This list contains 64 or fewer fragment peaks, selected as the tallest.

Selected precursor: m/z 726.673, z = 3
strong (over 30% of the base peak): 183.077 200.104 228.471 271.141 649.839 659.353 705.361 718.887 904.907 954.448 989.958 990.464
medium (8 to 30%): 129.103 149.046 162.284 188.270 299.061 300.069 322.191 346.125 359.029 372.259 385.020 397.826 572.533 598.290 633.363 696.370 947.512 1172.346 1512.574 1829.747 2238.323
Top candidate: AQAVSEEEEEEEGKSSSPKK (highly likely)
Formula: C88H144N24O40
Share of listed intensity explained: 44%
Bonds covered: 6 of 19
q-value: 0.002
Species: Homo sapiens
Peak labels: 129.103 = y_1-H2O, 183.077 = b_2-NH3, 200.104 = b_2, 271.141 = b_3, 346.125 = int SEE, 372.259 = y_3, 633.363 = y_6, 904.907 = y_16(2+), 947.512 = y_9, 954.448 = y_17(2+), 989.958 = y_18(2+), 990.464 = y_18(2+) M+1

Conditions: Sample organism: Homo sapiens. Sample details: strain: HEK-293T; material: nuclear extract; extract: mNeonGreen-Trap immunoprecipitation. Protease: trypsin. Spectra were recorded on Orbitrap Exploris 480 using HCD fragmentation.